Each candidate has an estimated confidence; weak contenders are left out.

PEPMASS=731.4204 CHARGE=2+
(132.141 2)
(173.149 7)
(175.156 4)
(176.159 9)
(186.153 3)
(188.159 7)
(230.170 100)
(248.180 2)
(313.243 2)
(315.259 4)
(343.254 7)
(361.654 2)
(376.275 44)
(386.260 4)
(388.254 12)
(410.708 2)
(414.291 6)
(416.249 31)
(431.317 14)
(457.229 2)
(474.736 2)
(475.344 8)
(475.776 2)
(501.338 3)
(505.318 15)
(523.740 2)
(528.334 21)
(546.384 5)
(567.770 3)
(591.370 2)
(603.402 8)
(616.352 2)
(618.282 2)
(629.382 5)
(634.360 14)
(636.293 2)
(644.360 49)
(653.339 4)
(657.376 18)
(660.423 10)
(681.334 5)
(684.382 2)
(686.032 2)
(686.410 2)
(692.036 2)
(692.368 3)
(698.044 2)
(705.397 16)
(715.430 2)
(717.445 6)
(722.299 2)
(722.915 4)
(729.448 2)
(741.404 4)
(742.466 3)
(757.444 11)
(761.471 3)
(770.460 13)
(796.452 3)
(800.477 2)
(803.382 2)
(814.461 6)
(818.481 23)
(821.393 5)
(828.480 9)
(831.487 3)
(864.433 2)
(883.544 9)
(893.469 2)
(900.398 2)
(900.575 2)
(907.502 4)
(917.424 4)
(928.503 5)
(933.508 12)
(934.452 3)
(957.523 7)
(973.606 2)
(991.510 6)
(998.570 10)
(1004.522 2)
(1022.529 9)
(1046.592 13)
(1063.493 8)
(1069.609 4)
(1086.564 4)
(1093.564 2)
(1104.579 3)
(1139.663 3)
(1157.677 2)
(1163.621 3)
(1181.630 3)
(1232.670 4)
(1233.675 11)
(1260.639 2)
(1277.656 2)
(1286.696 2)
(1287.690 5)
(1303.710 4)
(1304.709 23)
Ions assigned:
ion	m/z
y1+ +K(tmt)	376.275
y2+ +E	505.318
y3+ +E	634.360
y4+ +A	705.397
y5+ +L	818.481
y6+ +D	933.508
y7+ +L	1046.592
b1+ +(tmt)-W	416.249
b3+ +LD	644.360
b4+ +L	757.444
b5+ +A	828.480
b6+ +E	957.523
b7+ +E	1086.564
y3-H2O+	616.352
y5-H2O+	800.477
a1+	388.254
a2+	501.338
a4+	729.448
tag ion	230.170
Proposed peptides:
  (tmt)-WLDLAEEK(tmt)	99%
Modifications: a TMT 6/10/11-plex tag on the N-terminus and a TMT 6/10/11-plex tag on K8; Monoisotopic mass: 1460.8281 Da; Mass error: -1.2 ppm; From protein: Urocanate hydratase (hutU, Q931G1); Location: 385-392; Taxon: Staphylococcus aureus; Order taken from the database: none

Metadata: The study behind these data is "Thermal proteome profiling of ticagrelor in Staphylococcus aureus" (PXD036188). The sample under study is from Staphylococcus aureus. Sample details: tmt mix: ticagrelor doses and temperatures (2D thermal proteome profiling). Digested with trypsin. For these measurements the instrument was Q Exactive.